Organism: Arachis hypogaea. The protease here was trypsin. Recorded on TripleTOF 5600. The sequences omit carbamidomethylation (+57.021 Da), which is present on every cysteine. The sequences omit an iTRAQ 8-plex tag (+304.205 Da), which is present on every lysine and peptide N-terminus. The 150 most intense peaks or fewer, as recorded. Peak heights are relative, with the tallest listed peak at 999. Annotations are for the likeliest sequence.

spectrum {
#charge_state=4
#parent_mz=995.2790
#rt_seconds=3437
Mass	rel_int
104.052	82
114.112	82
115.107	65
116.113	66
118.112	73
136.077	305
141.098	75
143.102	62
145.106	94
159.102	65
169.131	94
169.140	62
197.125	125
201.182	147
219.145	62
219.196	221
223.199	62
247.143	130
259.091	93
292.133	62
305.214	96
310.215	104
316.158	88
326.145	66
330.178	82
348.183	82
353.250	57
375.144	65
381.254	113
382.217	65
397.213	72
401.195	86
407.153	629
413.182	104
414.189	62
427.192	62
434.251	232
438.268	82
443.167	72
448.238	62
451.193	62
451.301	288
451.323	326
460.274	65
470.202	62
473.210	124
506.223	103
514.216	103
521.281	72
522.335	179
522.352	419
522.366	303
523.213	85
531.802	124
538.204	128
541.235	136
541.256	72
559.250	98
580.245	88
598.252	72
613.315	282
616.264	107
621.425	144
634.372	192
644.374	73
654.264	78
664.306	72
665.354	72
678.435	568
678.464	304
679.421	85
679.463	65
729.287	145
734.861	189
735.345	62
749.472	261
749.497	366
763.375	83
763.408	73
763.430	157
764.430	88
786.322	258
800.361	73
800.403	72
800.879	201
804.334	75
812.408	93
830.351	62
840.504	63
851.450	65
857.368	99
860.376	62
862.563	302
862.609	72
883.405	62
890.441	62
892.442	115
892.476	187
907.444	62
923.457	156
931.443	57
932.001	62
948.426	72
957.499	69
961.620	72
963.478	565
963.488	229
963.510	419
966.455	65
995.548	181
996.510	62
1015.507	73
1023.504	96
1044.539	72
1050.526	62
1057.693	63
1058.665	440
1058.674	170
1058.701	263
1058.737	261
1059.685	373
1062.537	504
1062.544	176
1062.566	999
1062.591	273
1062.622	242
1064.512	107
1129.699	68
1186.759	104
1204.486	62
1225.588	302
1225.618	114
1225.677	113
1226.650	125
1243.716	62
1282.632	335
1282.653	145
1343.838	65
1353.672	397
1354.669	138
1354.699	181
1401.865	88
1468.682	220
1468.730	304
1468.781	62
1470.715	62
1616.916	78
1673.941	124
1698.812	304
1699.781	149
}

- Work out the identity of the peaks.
  451.323	y1
522.352	y2
621.425	y3
678.435	y4
749.472	y5
862.563	y6
961.620	y7
1058.674	y8
1129.699	y9
1186.759	y10
1401.865	y13
1616.916	y16
1673.941	y17
434.251	b1
521.281	b2
634.372	b3
763.408	b4
892.442	b5
963.488	b6
1062.566	b7
1225.618	b8
1282.653	b9
1353.672	b10
1468.730	b11
1698.812	b13
1044.539	b7-H2O
407.153	int. YGAD
438.268	int. PVIAG
104.052	imm. M
136.077	imm. Y
114.112	tag reporter
115.107	tag reporter
116.113	tag reporter
118.112	tag reporter
1354.669	b10 isotope

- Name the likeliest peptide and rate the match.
  ESIEEAVYGADMVFVTAGMGGGTGTGGAPVIAGVAK
Match confidence: secure

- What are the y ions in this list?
  y1, y2, y3, y4, y5, y6, y7, y8, y9, y10, y13, y16 and y17.

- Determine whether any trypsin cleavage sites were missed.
  Missed cleavages: none.

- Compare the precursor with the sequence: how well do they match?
  Compared with the calculated m/z (995.2667), the error amounts to +12.4 ppm.

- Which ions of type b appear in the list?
  b1, b2, b3, b4, b5, b6, b7, b8, b9, b10, b11 and b13.